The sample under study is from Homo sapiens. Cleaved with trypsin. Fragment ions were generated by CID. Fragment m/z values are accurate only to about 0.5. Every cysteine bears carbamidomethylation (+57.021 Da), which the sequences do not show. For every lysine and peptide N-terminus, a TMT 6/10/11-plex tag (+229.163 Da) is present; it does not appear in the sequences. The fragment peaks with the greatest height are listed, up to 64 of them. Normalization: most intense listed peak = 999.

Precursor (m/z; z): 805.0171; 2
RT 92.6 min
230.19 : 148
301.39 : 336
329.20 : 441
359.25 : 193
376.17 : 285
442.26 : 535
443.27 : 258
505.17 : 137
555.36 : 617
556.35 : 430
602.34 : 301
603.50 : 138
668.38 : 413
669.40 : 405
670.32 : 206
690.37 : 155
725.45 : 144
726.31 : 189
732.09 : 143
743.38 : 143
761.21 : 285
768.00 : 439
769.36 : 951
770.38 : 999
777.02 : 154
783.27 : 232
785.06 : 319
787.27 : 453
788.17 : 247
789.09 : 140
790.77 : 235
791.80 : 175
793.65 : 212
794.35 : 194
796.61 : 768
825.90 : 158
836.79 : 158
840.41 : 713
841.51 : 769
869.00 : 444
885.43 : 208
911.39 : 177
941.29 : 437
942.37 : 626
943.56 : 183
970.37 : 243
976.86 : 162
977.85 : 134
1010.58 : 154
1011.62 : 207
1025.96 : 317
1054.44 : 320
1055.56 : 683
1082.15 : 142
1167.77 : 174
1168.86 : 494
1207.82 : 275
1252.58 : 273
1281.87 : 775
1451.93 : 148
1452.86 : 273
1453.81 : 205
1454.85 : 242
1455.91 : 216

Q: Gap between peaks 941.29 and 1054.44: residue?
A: Gap: 113.15 | Match: leucine or isoleucine (L/I) | Residue mass: 113.08

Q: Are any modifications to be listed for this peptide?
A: No reportable modification.

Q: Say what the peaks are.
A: 670.32 (y6) | 769.36 (y7) | 941.29 (y9) | 1054.44 (y10) | 329.20 (b1) | 442.26 (b2) | 555.36 (b3) | 668.38 (b4) | 725.45 (b5) | 840.41 (b6) | 1010.58 (b8) | 376.17 (y7-H2O²⁺)

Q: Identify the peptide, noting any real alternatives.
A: VLLLGDVATLPLR
Est. probability: 99%
Alternatives: none in contention

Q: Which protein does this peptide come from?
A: Copper-transporting ATPase 2 (ATP7B, P35670), residues 1042 to 1054.

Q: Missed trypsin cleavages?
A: None.

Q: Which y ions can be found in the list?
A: y6, y7, y9 and y10.

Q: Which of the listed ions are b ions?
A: b1, b2, b3, b4, b5, b6 and b8.